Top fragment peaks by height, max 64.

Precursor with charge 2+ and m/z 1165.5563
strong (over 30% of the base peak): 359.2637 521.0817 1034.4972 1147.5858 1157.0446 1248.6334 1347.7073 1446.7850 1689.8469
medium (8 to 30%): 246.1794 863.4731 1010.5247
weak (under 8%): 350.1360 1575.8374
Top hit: FDSYQNEVVTHFNSTAMLVK [99%]
Calculated mass: 2329.1049 Da; Precursor error: -2.9 ppm; Matched intensity: 91%; Protein: Z-ring associated protein G (PP_1309, Q88NA3); Residues: 48-67; Measured neutral mass: 2329.098 Da
Annotated peaks:
y2: 246.1794
y3: 359.2637
y8: 863.4731
y9: 1010.5247
y10: 1147.5858
y11: 1248.6334
y12: 1347.7073
y13: 1446.7850
y14: 1575.8374
y15: 1689.8469
y18++: 1034.4972
b3: 350.1360
parent-NH3++: 1157.0446

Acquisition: The sample was sourced from Pseudomonas putida KT2440. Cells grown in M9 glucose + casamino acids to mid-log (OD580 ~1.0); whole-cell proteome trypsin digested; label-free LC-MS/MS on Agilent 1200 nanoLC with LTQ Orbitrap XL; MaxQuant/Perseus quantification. The protease used was trypsin. Analysis was carried out on LTQ Orbitrap XL.